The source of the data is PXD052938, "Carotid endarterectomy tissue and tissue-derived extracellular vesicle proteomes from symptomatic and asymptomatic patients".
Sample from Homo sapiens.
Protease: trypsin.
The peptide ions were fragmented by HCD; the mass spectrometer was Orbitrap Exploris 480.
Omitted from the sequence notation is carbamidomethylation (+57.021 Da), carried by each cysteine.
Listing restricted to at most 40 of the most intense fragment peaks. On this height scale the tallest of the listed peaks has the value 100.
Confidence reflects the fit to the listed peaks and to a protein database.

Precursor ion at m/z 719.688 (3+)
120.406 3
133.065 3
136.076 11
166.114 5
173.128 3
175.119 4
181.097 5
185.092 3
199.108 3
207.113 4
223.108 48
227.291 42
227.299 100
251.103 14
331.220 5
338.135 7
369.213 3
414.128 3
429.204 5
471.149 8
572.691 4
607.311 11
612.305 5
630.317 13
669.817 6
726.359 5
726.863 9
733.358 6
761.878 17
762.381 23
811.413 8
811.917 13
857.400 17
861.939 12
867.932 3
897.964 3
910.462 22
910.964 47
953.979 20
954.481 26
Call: SYSPTVALDYVLDADTDRR
Est. probability: 0.99
PTMs: none | Chemical formula: C93H145N25O34 | Monoisotopic mass: 2156.0386 Da | Intensity explained: 58% | Organism: Homo sapiens | Observed mass: 2156.042 Da | Cleavage: one end was not made by the enzyme | Order not shown by the fragments: S1-Y2, Y10-D13, A14-D17
Marked peaks:
ion	m/z
a2	223.11
y16^2 M+1	910.96
y17^2 M+1	954.48
y13^2 M+1	762.38
y16^2	910.46
y17^2	953.98
y13^2	761.88
b2	251.10
y14^2 M+1	811.92
y15^2	861.94
imm(Y)	136.08
y16^3	607.31
y14^2	811.41
b3	338.14
y11^2	669.82
y6	733.36
y2	331.22
y10^2	612.31
y12^2	726.36
y2^2	166.11
y1	175.12
internal PTVA	369.21